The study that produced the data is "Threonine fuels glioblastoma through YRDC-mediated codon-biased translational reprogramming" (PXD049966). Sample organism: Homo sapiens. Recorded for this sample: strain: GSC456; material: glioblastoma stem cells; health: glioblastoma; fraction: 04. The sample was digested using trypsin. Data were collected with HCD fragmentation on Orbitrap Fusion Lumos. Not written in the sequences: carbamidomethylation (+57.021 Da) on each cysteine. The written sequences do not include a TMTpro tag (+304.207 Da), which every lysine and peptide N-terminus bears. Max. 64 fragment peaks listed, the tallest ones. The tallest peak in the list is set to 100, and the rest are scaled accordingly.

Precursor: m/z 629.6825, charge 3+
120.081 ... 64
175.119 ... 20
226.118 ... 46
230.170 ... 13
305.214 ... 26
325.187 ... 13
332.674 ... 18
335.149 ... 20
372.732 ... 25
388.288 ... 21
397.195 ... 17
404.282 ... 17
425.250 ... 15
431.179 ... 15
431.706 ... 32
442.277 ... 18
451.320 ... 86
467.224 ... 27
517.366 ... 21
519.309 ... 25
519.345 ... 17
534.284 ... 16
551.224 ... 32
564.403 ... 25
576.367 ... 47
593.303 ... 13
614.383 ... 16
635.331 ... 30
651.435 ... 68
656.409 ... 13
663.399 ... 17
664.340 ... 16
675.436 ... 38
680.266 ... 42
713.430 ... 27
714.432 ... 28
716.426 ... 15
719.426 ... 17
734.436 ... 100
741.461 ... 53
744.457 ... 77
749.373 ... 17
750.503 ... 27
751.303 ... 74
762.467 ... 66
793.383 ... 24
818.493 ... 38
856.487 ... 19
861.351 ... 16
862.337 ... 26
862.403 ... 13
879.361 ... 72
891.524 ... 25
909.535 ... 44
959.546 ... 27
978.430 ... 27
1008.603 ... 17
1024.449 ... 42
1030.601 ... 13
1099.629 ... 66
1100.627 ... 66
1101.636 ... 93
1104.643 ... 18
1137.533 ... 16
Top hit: QCAECALVSLK [firm]
Modifications: only the fixed ones
Calculated monoisotopic mass: 1886.0251 Da
Bond coverage: 8 of 10
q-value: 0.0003
Ions assigned: cleaved tag (305.214), y1 (451.320), y2 (564.403), b2 (593.303), y3 (651.435), b3 (664.340), y4 (750.503), b4 (793.383), b6 (1024.449), b7 (1137.533)